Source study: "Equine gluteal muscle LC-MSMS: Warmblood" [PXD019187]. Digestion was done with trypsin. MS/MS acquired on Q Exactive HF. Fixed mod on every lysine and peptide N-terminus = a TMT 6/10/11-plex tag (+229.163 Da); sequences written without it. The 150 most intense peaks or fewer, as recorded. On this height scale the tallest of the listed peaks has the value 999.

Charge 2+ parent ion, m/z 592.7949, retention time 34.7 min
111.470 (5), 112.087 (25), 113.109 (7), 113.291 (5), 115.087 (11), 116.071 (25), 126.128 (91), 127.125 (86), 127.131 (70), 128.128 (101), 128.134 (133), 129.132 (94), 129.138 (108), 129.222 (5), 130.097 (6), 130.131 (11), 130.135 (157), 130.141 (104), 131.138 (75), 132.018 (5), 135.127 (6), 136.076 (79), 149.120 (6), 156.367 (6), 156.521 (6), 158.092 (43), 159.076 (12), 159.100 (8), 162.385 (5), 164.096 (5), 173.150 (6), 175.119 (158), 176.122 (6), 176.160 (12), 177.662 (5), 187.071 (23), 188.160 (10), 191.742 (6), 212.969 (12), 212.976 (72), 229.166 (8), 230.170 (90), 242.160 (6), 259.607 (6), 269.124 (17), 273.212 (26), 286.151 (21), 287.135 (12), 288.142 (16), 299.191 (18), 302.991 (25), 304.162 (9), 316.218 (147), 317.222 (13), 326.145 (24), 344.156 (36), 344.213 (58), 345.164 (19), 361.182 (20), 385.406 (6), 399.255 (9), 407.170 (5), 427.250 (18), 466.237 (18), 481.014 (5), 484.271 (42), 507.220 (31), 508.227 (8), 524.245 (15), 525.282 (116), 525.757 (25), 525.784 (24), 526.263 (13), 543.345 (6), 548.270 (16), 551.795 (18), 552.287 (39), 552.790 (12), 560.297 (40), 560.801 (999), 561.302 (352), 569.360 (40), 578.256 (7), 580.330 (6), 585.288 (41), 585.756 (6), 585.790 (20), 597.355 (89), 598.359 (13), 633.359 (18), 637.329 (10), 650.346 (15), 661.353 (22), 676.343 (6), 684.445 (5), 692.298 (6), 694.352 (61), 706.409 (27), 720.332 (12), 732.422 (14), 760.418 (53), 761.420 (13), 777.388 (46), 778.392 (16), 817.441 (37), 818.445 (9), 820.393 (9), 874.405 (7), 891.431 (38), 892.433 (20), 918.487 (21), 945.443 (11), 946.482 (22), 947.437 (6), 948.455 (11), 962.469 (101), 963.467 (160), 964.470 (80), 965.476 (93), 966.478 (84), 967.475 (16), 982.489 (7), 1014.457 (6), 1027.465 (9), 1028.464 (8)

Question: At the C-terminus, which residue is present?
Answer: Residue: arginine (R).

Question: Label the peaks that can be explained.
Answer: 560.80 -> prec-64(2+) | 561.30 -> prec-64(2+) isotope | 175.12 -> y1 | 130.14 -> reporter ion | 316.22 -> a1 | 128.13 -> reporter ion | 129.14 -> reporter ion | 130.14 -> reporter ion | 128.13 -> reporter ion | 129.13 -> reporter ion | 126.13 -> reporter ion | 230.17 -> whole tag | 597.36 -> b4-64 | 127.13 -> reporter ion | 136.08 -> imm. Y | 131.14 -> reporter ion | 127.13 -> reporter ion | 694.35 -> y6 | 344.21 -> b1 | 760.42 -> b5-64 | 777.39 -> y7-64 | 158.09 -> y1-17 | 484.27 -> b3-64 | 817.44 -> b6-64 | 344.16 -> y3-17 | 507.22 -> y4-17 | 112.09 -> imm. R-17 | 946.48 -> b7-64 | 661.35 -> b4 | 286.15 -> y2-18 | 361.18 -> y3 | 633.36 -> a4 | 427.25 -> b2-64 | 548.27 -> b3 | 778.39 -> y7-64 isotope | 524.25 -> y4 | 761.42 -> b5-64 isotope | 598.36 -> b4-64 isotope | 317.22 -> a1 isotope | 287.14 -> y2-17 | 130.13 -> reporter ion | 637.33 -> y5 | 818.45 -> b6-64 isotope | 304.16 -> y2 | 508.23 -> y4-17 isotope | 676.34 -> y6-18 | 176.12 -> y1 isotope

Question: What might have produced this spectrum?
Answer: NM[+15.9949]GLYGER, probability 0.99

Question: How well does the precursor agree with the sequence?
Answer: The calculated m/z equals 592.8002; accordingly, the error equals -8.9 ppm.

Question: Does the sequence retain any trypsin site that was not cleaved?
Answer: The peptide contains none.

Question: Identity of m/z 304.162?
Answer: Identity of m/z 304.162: y2 - the last 2 residues (ER), charge 1+.